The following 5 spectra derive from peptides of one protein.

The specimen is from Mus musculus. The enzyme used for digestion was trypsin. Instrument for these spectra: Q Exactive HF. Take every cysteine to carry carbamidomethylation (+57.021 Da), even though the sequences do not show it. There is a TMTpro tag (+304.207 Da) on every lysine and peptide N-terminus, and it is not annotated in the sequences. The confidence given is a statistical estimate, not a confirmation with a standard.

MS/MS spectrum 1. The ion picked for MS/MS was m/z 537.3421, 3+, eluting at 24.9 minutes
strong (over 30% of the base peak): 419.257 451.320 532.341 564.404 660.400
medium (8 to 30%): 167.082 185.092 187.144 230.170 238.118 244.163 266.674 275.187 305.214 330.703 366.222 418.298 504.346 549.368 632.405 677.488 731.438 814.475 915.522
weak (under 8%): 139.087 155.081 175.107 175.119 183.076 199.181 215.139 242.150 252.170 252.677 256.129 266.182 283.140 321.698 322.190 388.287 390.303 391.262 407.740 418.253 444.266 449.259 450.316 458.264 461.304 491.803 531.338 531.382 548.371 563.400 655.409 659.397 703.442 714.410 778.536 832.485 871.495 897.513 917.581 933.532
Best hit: NLQATTIIK - 99%
What each peak is: 187.144 internal TI-CO | 215.139 internal TI | 242.150 internal LQ | 305.214 intact tag | 391.262 a1 | 419.257 b1 | 451.320 y1 | 504.346 a2 | 531.338 prec-H2O+++ | 532.341 b2 | 564.404 y2 | 632.405 a3 | 660.400 b3 | 677.488 y3 | 703.442 a4 | 714.410 b4-NH3 | 731.438 b4 | 778.536 y4 | 814.475 b5-H2O | 832.485 b5 | 915.522 b6-H2O | 933.532 b6

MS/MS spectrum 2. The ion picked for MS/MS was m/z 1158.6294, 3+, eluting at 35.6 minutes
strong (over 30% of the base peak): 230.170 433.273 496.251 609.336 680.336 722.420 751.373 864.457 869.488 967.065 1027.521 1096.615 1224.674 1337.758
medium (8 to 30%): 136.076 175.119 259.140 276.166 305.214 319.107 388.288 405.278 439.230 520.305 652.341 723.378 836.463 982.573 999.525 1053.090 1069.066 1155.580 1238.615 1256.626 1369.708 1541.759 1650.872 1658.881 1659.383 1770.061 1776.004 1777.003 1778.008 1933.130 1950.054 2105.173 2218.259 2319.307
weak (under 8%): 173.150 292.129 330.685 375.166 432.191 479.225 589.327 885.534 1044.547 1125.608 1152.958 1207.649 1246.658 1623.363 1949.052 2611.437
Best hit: QSCALYQTLGDYKLQNLFLIGYTR - 99%
What each peak is: 136.076 Y immonium | 175.119 y1 | 259.140 y2-NH3 | 276.166 y2 | 292.129 internal YQ | 305.214 intact tag | 319.107 internal SCA | 405.278 a1 | 432.191 internal SCAL | 433.273 b1 | 439.230 y3 | 479.225 y4-NH3 | 496.251 y4 | 520.305 b2 | 609.336 y5 | 652.341 a3 | 680.336 b3 | 722.420 y6 | 723.378 a4 | 751.373 b4 | 836.463 a5 | 864.457 b5 | 869.488 y7 | 885.534 y12++ | 967.065 y13++ | 982.573 y8 | 999.525 a6 | 1027.521 b6 | 1053.090 y15++ | 1069.066 b13++ | 1096.615 y9 | 1125.608 b14++ | 1152.958 prec-NH3+++ | 1155.580 b7 | 1207.649 y10-NH3 | 1224.674 y10 | 1238.615 b8-H2O | 1246.658 b16++ | 1256.626 b8 | 1337.758 y11 | 1369.708 b9 | 1541.759 b11 | 1770.061 y12 | 1933.130 y13 | 2105.173 y15 | 2218.259 y16 | 2319.307 y17

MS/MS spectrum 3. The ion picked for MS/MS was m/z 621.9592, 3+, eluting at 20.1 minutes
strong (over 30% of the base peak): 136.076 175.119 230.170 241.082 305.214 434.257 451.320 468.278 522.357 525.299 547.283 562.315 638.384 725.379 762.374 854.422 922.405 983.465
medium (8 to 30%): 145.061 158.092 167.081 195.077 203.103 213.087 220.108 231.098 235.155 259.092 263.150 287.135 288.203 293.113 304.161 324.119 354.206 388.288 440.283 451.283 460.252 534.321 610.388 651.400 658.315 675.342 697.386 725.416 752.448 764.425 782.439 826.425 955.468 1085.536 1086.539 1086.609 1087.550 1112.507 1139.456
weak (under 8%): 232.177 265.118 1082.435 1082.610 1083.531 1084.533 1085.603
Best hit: YGLSGCCSQSGVER - 99%
What each peak is: 136.076 Y immonium | 158.092 y1-NH3 | 175.119 y1 | 287.135 y2-NH3 | 304.161 y2 | 305.214 intact tag | 440.283 a1 | 460.252 y4 | 468.278 b1 | 525.299 b2 | 547.283 y5 | 610.388 a3 | 638.384 b3 | 658.315 y6-NH3 | 675.342 y6 | 725.416 b4 | 762.374 y7 | 764.425 b5-H2O | 782.439 b5 | 922.405 y8 | 1082.435 y9 | 1139.456 y10
Apparently also in the isolation window: EQYEEETEAK/3 at m/z 621.99, with 451.320 y1 | 522.357 y2 | 562.315 b2 | 651.400 y3 | 725.379 b3 | 752.448 y4 | 854.422 b4 | 983.465 b5 | 1112.507 b6

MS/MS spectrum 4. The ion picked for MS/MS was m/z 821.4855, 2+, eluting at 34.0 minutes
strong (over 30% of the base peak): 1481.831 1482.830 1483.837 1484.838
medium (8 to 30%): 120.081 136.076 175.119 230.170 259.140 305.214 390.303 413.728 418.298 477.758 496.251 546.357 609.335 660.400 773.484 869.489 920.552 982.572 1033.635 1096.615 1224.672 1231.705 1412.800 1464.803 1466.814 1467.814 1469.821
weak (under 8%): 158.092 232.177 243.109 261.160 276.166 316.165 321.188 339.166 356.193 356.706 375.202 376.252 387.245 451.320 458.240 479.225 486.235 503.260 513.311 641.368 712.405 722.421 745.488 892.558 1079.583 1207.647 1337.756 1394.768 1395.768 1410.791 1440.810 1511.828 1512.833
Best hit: LQNLFLIGYTR - 99%
What each peak is: 120.081 F immonium | 136.076 Y immonium | 158.092 y1-NH3 | 175.119 y1 | 259.140 y2-NH3 | 276.166 y2 | 305.214 intact tag | 356.193 internal QNL | 375.202 internal NLF | 390.303 a1 | 418.298 b1 | 479.225 y4-NH3 | 496.251 y4 | 503.260 internal QNLF | 546.357 b2 | 609.335 y5 | 660.400 b3 | 722.421 y6 | 745.488 a4 | 773.484 b4 | 869.489 y7 | 892.558 a5 | 920.552 b5 | 982.572 y8 | 1033.635 b6 | 1079.583 y9-NH3 | 1096.615 y9 | 1207.647 y10-NH3 | 1224.672 y10
Apparently also in the isolation window: AHQANQLYPFAISLIESVR/3 at m/z 821.12, with 513.311 b2 | 641.368 b3 | 712.405 b4 | 1231.705 y11 | 1394.768 y12

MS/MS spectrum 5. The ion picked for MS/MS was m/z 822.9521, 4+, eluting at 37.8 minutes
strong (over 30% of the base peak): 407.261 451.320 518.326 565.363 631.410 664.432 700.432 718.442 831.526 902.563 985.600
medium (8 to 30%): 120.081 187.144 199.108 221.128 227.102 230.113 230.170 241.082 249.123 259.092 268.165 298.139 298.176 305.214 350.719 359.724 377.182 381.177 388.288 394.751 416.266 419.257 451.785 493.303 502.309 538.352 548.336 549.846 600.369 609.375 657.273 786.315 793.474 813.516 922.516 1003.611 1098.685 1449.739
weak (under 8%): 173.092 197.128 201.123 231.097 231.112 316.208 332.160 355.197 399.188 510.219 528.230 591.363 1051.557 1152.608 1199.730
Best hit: NVLSIATITFTQFVPEATEEEVNK - 99%
What each peak is: 120.081 F immonium | 173.092 internal AT | 197.128 internal VP | 199.108 internal PE-CO | 201.123 internal LS | 221.128 internal TF-CO | 227.102 internal PE | 230.113 internal TQ | 231.097 internal TE | 231.112 internal TF-H2O | 241.082 internal EE-H2O | 249.123 internal TF | 259.092 internal EE | 298.139 internal PEA | 305.214 intact tag | 377.182 internal FTQ | 399.188 internal PEAT | 419.257 b1 | 451.320 y1 | 518.326 b2 | 528.230 internal PEATE | 548.336 y2-NH3 | 565.363 y2 | 631.410 b3 | 657.273 internal PEATEE | 664.432 y3 | 700.432 b4-H2O | 718.442 b4 | 793.474 y4 | 813.516 b5-H2O | 831.526 b5 | 902.563 b6 | 922.516 y5 | 985.600 b7-H2O | 1003.611 b7 | 1051.557 y6 | 1098.685 b8-H2O | 1152.608 y7 | 1199.730 b9-H2O | 1449.739 y10

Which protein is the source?
Alpha-fetoprotein (Afp, P02772).

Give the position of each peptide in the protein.
NVLSIATITFTQFVPEATEEEVNK (42-65), YGLSGCCSQSGVER (104-117), NLQATTIIK (230-238), QSCALYQTLGDYKLQNLFLIGYTR (410-433), LQNLFLIGYTR (423-433).

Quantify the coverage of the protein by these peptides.
Out of 605 residues, 71; that is 12%.